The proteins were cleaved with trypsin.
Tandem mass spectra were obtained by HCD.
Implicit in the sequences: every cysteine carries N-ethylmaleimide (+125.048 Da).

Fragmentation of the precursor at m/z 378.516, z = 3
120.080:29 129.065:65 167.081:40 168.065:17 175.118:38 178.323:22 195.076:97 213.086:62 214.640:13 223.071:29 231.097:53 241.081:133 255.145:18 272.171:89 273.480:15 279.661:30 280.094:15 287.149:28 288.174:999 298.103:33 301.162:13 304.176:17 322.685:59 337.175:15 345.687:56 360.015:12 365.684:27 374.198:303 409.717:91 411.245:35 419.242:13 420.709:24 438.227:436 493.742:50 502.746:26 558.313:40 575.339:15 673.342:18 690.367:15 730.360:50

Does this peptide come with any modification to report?
Negative.

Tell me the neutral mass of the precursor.
1132.526 Da, where the mass equals 3 times (m/z − 1.00728).

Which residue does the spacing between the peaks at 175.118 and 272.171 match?
Measured gap 97.053 versus residue mass 97.053: a match to proline (P).

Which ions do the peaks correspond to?
175.12 [y1] | 272.17 [y2] | 214.64 [y3++] | 575.34 [y4] | 288.17 [y4++] | 690.37 [y5] | 345.69 [y5++] | 374.20 [y6++] | 409.72 [y7++] | 273.48 [y7+++] | 438.23 [y8++] | 502.75 [y9++] | 255.15 [y2-NH3] | 411.25 [y3-NH3] | 558.31 [y4-NH3] | 279.66 [y4-NH3++] | 673.34 [y5-NH3] | 337.18 [y5-NH3++] | 730.36 [y6-NH3] | 365.68 [y6-NH3++] | 493.74 [y9-H2O++] | 241.08 [b2-H2O] | 298.10 [b3-H2O] | 231.10 [a2] | 129.07 [int(GA)] | 304.18 [int(FR)] | 120.08 [imm(F)]

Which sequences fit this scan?
1. EEGAGDFRPR (confidence 99%)